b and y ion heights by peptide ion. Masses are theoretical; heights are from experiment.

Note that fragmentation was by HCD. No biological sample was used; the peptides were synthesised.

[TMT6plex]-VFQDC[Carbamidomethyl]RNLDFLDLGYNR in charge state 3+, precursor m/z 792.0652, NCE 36
175.119,23.0 <y1>; 289.162,3.0 <y2>; 329.239,24.0 <b1>; 452.225,2.0 <y3>;
476.307,11.0 <b2>; 509.247,11.0 <y4>; 518.266,9.0 <b6^2>; 575.287,6.0 <b7^2>;
604.366,11.0 <b3>; 622.331,92.0 <y5>; 631.829,4.0 <b8^2>; 689.343,64.0 <b9^2>;
719.393,91.0 <b4>; 737.358,14.0 <y6>; 748.386,2.0 <y12^2>; 762.877,11.0 <b10^2>;
819.419,10.0 <b11^2>; 828.402,100.0 <y13^2>; 850.442,10.0 <y7>; 876.932,64.0 <b12^2>;
879.423,6.0 <b5>; 885.915,2.0 <y14^2>; 933.474,6.0 <b13^2>; 949.944,2.0 <y15^2>;
961.985,16.0 <b14^2>; 997.510,52.0 <y8>; 1023.479,13.0 <y16^2>; 1043.517,3.0 <b15^2>;
1100.538,8.0 <b16^2>; 1112.537,14.0 <y9>; 1225.621,7.0 <y10>; 1339.664,9.0 <y11>;
1377.678,1.0 <b9>; 1524.747,1.0 <b10>

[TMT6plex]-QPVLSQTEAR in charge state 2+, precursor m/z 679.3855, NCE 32
175.119,11.0 <y1>; 246.156,28.0 <y2>; 358.229,77.0 <b1>; 455.282,2.0 <b2>;
476.246,1.0 <y4>; 500.775,2.0 <y9^2>; 554.350,8.0 <b3>; 604.305,2.0 <y5>;
667.434,11.0 <b4>; 691.337,6.0 <y6>; 754.466,5.0 <b5>; 804.421,7.0 <y7>;
882.525,5.0 <b6>; 903.489,3.0 <y8>; 1000.542,100.0 <y9>; 1112.615,16.0 <b8>;
1183.652,5.0 <b9>

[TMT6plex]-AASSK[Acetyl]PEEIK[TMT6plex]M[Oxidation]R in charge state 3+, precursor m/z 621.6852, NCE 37
175.119,62.0 <y1>; 301.207,42.0 <b1>; 372.244,30.0 <b2>; 396.752,15.0 <y4^2>;
459.276,25.0 <b3>; 461.273,26.0 <y5^2>; 471.758,3.0 <b7^2>; 536.280,6.0 <b8^2>;
546.308,32.0 <b4>; 574.321,18.0 <y7^2>; 702.890,3.0 <y9^2>; 716.414,100.0 <b5>;
746.406,7.0 <y10^2>; 771.451,25.0 <b10^2>; 781.924,10.0 <y11^2>; 813.467,24.0 <b6>;
844.968,11.0 <b11^2>; 942.509,16.0 <b7>; 1071.552,13.0 <b8>; 1147.634,7.0 <y7>;
1184.636,4.0 <b9>

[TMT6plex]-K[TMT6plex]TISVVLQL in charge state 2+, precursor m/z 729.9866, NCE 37
132.102,1.0 <y1>; 260.160,7.0 <y2>; 373.245,2.0 <y3>; 444.800,38.0 <b4^2>;
494.334,76.0 <b5^2>; 543.868,100.0 <b6^2>; 587.428,4.0 <b1>; 600.410,39.0 <b7^2>;
664.439,14.0 <b8^2>; 688.476,4.0 <b2>; 801.560,4.0 <b3>; 888.592,9.0 <b4>;
987.660,16.0 <b5>; 1086.729,17.0 <b6>; 1199.813,7.0 <b7>

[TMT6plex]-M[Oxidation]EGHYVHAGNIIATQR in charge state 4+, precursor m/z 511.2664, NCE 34
175.119,8.0 <y1>; 294.677,1.0 <y5^2>; 303.178,3.0 <y2>; 350.668,5.0 <b4^2>;
367.178,8.0 <b7^3>; 390.857,3.0 <b8^3>; 404.225,19.0 <y3>; 409.864,13.0 <b9^3>;
432.200,5.0 <b5^2>; 447.878,35.0 <b10^3>; 475.262,100.0 <y4>; 481.734,7.0 <b6^2>;
485.573,4.0 <b11^3>; 506.248,3.0 <b2>; 550.263,17.0 <b7^2>; 563.270,2.0 <b3>;
585.782,8.0 <b8^2>; 588.346,44.0 <y5>; 614.293,9.0 <b9^2>; 671.314,60.0 <b10^2>;
700.329,3.0 <b4>; 701.430,3.0 <y6>; 727.856,15.0 <b11^2>; 784.398,1.0 <b12^2>;
815.473,2.0 <y7>; 863.392,4.0 <b5>; 872.495,2.0 <y8>; 962.460,7.0 <b6>

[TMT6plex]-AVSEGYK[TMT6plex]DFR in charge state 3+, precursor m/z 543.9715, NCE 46
175.119,35.0 <y1>; 301.207,28.0 <b1>; 322.187,100.0 <y2>; 400.276,17.0 <b2>;
437.214,2.0 <y3>; 487.308,12.0 <b3>; 507.782,2.0 <y6^2>; 597.350,2.0 <b7^2>;
616.350,9.0 <b4>; 654.864,5.0 <b8^2>; 673.372,13.0 <b5>; 836.435,4.0 <b6>;
1014.557,1.0 <y6>; 1230.632,2.0 <y8>